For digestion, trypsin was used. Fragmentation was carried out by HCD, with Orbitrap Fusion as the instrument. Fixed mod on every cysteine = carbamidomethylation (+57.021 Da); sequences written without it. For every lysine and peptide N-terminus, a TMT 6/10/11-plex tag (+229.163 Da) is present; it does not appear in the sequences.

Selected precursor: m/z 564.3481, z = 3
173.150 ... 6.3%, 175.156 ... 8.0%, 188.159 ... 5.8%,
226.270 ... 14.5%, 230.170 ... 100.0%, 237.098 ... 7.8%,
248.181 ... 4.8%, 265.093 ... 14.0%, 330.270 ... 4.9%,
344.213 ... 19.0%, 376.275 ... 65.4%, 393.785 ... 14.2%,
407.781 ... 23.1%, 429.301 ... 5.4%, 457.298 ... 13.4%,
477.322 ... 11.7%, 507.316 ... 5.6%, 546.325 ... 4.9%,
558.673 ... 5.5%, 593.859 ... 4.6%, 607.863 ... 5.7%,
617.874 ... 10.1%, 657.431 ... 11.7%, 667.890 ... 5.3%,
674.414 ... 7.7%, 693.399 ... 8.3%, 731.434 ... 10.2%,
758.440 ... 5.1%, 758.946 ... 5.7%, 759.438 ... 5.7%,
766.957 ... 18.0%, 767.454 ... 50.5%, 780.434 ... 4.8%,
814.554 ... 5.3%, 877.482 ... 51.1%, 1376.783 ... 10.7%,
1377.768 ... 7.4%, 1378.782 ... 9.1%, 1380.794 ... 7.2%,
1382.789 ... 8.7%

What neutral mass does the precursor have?
By the relation M = (m/z − 1.00728) × 3, M is 1690.022 Da.

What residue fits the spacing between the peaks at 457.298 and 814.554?
Between the peaks lies a gap of 357.256, matching lysine (K) with a TMT 6/10/11-plex tag, for which the residue mass is 357.258.

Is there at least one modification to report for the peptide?
Nope.

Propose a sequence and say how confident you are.
NLKPSSETK
Chance of being right: 0.99

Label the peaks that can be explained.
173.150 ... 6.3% ?, 175.156 ... 8.0% ?, 188.159 ... 5.8% ?,
226.270 ... 14.5% ?, 230.170 ... 100.0% intact tag, 237.098 ... 7.8% ?,
248.181 ... 4.8% ?, 265.093 ... 14.0% ?, 330.270 ... 4.9% ?,
344.213 ... 19.0% b1, 376.275 ... 65.4% y1, 393.785 ... 14.2% ?,
407.781 ... 23.1% b3²⁺, 429.301 ... 5.4% a2, 457.298 ... 13.4% b2,
477.322 ... 11.7% y2, 507.316 ... 5.6% ?, 546.325 ... 4.9% ?,
558.673 ... 5.5% p-NH3³⁺, 593.859 ... 4.6% ?, 607.863 ... 5.7% b7²⁺,
617.874 ... 10.1% y7²⁺, 657.431 ... 11.7% ?, 667.890 ... 5.3% ?,
674.414 ... 7.7% y8²⁺, 693.399 ... 8.3% y4, 731.434 ... 10.2% ?,
758.440 ... 5.1% ?, 758.946 ... 5.7% ?, 759.438 ... 5.7% ?,
766.957 ... 18.0% ?, 767.454 ... 50.5% ?, 780.434 ... 4.8% y5,
814.554 ... 5.3% b3, 877.482 ... 51.1% y6, 1376.783 ... 10.7% ?,
1377.768 ... 7.4% ?, 1378.782 ... 9.1% ?, 1380.794 ... 7.2% ?,
1382.789 ... 8.7% ?

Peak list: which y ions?
y1, y2, y4, y5, y6, y7 and y8.

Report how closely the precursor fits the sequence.
The calculated value is m/z 564.3484, and the resulting error is -0.5 ppm.

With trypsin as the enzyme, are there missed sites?
No.